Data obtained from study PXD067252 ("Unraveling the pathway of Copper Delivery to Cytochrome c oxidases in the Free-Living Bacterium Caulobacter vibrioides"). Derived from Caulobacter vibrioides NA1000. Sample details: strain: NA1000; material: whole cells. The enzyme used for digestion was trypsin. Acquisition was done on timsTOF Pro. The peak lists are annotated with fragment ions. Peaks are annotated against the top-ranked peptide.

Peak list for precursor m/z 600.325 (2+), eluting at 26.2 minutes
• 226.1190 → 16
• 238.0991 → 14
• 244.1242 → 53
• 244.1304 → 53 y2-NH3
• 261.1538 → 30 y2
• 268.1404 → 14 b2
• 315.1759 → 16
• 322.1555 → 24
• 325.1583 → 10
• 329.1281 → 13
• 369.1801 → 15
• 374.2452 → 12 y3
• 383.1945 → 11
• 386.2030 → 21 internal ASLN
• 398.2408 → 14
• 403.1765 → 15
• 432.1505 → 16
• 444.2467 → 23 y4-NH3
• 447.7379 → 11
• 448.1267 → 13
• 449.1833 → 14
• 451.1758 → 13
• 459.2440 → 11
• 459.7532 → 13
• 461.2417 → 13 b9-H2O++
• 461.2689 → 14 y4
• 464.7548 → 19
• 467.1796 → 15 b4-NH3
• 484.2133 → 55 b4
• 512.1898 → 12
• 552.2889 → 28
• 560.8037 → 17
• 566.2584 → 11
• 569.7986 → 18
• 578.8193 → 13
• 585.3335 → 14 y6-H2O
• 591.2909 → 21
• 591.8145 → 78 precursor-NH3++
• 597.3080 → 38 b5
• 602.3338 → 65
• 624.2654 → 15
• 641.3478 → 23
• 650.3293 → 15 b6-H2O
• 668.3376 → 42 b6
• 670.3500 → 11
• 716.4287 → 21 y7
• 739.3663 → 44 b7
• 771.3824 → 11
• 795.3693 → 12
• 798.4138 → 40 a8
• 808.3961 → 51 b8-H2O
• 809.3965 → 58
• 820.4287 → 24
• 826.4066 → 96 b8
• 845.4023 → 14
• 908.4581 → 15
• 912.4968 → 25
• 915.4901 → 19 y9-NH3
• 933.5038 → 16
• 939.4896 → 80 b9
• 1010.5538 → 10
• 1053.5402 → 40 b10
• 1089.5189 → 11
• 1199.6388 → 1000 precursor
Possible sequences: {"(-17.03)-QRTDIAASLNK": 0.99}
Formula: C50H86N16O18
Explained intensity: 71%
Cleavages seen: 8 of 10
Protein: Non-specific DNA-binding protein Dps/iron-binding ferritin-like antioxidant protein/ferroxidase (CCNA_02966, A0A0H3CBW7)